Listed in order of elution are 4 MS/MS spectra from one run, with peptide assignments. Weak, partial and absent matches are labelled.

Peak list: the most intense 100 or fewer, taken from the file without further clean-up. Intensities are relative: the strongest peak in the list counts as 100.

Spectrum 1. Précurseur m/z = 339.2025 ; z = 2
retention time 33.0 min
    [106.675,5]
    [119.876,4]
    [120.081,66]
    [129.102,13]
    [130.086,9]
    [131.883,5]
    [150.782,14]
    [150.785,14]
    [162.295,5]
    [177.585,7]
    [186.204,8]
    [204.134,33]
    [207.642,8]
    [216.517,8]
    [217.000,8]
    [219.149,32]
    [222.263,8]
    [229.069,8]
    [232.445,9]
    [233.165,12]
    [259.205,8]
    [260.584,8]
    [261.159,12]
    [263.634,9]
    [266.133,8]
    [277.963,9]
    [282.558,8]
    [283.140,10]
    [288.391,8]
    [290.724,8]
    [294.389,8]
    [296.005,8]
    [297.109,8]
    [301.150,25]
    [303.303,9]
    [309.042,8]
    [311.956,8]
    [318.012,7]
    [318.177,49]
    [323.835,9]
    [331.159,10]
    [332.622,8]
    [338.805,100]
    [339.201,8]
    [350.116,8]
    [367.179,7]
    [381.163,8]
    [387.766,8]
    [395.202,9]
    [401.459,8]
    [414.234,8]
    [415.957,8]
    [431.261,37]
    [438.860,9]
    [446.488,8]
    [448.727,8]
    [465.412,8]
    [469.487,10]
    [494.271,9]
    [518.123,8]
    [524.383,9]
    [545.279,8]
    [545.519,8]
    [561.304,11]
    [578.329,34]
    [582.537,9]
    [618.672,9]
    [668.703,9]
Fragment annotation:
immonium F: 120.081
y1-H2O: 129.102
y1-NH3: 130.086
a2: 219.149
b3: 318.177
precursor^2+: 339.201
y5-NH3: 414.234
y5: 431.261
y6-NH3: 561.304
y6: 578.329
Peptide: VFAAAAK (45%)

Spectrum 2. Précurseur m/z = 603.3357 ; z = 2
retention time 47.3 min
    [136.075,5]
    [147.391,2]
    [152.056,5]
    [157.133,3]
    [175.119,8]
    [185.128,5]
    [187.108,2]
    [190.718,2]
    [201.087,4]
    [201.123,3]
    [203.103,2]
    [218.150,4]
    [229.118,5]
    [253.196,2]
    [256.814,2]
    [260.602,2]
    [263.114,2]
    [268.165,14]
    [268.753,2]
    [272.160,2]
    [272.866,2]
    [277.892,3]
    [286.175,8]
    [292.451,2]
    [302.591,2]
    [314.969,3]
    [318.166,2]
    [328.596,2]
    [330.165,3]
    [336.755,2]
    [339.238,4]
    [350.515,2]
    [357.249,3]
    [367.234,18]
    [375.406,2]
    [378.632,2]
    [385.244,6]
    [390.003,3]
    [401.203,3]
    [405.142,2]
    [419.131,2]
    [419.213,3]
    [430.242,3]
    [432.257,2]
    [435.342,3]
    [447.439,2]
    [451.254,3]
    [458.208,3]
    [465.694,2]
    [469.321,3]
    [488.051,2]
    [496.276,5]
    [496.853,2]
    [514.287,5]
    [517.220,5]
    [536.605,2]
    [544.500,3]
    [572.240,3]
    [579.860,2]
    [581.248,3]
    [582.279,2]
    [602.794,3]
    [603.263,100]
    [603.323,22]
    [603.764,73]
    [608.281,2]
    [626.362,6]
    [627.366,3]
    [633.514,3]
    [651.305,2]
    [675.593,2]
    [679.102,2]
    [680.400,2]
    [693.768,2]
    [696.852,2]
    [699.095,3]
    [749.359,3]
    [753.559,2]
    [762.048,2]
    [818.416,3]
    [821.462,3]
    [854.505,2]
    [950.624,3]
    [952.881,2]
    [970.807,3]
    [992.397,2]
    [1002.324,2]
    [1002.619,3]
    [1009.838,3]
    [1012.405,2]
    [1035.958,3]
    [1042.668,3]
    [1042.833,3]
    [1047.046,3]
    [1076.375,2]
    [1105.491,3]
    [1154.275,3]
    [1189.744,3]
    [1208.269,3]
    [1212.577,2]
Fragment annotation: no assignments
Peptide: no confident match

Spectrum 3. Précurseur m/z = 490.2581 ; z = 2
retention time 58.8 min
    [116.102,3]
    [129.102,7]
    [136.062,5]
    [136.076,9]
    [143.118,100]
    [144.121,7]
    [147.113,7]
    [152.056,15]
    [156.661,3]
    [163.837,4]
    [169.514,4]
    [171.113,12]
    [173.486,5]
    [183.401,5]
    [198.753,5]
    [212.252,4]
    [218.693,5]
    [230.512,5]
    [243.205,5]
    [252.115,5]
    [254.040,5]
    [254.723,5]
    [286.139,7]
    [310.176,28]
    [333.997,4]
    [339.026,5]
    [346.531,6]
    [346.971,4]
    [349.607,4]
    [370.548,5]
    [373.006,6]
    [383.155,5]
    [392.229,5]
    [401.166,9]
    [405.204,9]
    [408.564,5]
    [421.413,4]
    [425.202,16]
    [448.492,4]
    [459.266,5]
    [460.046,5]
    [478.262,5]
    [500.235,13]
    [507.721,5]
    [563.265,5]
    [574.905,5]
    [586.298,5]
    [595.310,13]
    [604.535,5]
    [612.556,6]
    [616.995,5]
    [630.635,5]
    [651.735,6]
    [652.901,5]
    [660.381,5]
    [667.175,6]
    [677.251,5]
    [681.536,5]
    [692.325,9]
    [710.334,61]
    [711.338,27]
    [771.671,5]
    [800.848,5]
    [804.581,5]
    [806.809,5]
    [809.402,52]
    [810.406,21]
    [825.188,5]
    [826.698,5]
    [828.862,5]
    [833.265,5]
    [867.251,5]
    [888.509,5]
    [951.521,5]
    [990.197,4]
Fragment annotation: no assignments
Peptide: no reliable match

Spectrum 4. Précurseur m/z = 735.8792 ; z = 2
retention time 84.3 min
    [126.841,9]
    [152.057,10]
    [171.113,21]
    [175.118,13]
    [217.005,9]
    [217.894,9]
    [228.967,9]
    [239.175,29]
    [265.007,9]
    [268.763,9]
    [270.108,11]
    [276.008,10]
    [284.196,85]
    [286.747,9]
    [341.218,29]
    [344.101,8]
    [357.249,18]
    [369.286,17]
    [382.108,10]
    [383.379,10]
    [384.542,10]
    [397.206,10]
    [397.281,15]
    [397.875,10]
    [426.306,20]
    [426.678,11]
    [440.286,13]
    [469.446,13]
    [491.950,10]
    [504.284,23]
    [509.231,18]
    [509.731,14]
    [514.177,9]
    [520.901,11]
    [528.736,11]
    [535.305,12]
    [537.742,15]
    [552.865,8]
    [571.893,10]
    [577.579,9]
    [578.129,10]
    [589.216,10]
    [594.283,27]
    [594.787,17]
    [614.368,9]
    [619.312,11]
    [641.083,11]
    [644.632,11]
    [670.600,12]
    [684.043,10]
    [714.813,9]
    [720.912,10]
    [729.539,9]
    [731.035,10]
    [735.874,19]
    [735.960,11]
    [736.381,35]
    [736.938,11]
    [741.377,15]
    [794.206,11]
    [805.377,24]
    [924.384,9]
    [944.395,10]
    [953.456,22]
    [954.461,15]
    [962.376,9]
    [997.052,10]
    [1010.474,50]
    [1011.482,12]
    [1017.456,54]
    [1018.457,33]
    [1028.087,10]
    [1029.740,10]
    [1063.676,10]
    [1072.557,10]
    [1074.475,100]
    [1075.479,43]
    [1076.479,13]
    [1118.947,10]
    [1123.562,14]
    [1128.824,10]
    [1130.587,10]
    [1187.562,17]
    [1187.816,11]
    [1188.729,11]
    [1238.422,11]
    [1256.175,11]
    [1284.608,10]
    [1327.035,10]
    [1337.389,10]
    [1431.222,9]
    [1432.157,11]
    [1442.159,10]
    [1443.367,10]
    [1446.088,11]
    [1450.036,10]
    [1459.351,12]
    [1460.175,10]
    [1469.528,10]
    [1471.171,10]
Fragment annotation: no assignments
Peptide: no reliable match

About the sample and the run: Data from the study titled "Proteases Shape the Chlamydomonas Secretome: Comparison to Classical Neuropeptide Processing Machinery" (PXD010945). Sample organism: Chlamydomonas reinhardtii. Recorded for this sample: material: soluble secretome of mating gametes; extract: SDS-PAGE gel slice, tryptic digest. Protein digestion was performed with trypsin. Recorded on Orbitrap Fusion.